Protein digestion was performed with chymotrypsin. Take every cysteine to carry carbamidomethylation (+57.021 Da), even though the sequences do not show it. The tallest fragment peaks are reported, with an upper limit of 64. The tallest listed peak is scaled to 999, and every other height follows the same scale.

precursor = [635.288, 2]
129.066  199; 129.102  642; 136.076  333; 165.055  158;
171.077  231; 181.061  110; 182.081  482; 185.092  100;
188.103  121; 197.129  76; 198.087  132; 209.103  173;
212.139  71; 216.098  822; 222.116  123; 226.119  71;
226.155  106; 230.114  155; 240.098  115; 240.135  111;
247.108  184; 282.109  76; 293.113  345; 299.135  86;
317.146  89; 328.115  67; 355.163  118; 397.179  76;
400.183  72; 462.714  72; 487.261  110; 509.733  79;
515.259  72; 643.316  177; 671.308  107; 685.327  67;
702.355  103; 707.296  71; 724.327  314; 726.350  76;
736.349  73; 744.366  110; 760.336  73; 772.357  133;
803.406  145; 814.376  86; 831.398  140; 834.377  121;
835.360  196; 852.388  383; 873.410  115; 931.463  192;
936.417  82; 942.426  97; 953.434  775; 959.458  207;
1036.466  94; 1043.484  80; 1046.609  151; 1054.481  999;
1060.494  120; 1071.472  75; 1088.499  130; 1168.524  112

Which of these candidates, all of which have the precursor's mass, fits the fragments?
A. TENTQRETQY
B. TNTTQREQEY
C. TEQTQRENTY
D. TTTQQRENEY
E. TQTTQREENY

B

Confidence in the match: 99%
Fragment annotation: 136.076 is Y immonium, 182.081 is y(1), 188.103 is a(2), 198.087 is b(2)-18, 216.098 is b(2), 230.114 is internal TQ, 293.113 is y(2)-18, 299.135 is b(3)-18, 317.146 is b(3), 400.183 is b(4)-18, 487.261 is internal TTQR, 515.259 is internal TQRE, 685.327 is b(6)-17, 702.355 is b(6), 707.296 is y(5)-17, 724.327 is y(5), 803.406 is a(7), 814.376 is b(7)-17, 831.398 is b(7), 834.377 is y(6)-18, 835.360 is y(6)-17, 852.388 is y(6), 931.463 is a(8), 942.426 is b(8)-17, 953.434 is y(7), 959.458 is b(8), 1036.466 is y(8)-18, 1054.481 is y(8), 1071.472 is b(9)-17, 1088.499 is b(9), 1168.524 is y(9)